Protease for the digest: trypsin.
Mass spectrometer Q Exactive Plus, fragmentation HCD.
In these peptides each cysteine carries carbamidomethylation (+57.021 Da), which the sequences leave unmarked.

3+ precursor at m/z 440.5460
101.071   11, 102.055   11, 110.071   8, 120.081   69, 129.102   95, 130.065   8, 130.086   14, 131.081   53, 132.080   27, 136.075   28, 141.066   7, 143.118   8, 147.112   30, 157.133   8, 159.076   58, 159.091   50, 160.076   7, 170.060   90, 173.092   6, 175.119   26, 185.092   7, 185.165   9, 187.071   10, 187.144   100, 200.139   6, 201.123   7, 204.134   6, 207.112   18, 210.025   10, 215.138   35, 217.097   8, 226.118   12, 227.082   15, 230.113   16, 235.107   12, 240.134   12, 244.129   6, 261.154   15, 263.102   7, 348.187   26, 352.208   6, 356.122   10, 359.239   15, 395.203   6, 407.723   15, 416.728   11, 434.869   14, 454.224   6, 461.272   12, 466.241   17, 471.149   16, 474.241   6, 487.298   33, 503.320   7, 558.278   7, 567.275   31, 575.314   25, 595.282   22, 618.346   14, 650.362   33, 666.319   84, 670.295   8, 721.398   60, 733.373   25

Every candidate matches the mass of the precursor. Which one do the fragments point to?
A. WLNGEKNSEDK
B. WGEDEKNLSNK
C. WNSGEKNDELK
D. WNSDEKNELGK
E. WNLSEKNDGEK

Selected: B, WGEDEKNLSNK.

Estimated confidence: 0.99
Fragment annotation:
102.055  immonium E
129.102  y1-H2O
130.086  y1-NH3
131.081  y2²⁺
147.112  y1
159.091  immonium W
244.129  y2-NH3
261.154  y2
348.187  y3
352.208  y6²⁺
407.723  y7-H2O²⁺
416.728  y7²⁺
434.869  prec-NH3³⁺
461.272  y4
474.241  y8²⁺
567.275  y10²⁺
575.314  y5